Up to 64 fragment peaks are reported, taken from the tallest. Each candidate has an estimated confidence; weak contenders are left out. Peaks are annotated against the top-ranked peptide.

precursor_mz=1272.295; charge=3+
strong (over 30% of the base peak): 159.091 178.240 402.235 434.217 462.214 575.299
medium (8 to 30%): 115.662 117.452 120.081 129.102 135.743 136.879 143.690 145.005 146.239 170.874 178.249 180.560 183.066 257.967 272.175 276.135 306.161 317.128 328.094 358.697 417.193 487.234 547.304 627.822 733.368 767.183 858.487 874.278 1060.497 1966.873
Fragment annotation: 120.081 -> imm(F), 129.102 -> y1-H2O, 159.091 -> imm(W), 276.135 -> b3, 317.128 -> int VC(cam)G, 402.235 -> y4, 434.217 -> a4, 462.214 -> b4, 547.304 -> a5, 575.299 -> b5, 858.487 -> b8, 1060.497 -> y9
Top candidate: GAFWIIAVC(cam)GVVAFVLFFTWFAHDMHFQDPGTK 60%
Precursor neutral mass: 3813.863 Da

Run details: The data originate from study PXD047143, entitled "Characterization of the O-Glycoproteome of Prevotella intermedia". The specimen is from Prevotella intermedia ATCC 25611 = DSM 20706. Conditions of this sample: strain: ATCC 25611. Enzyme: trypsin. Spectra were recorded on Orbitrap Fusion Lumos using HCD fragmentation.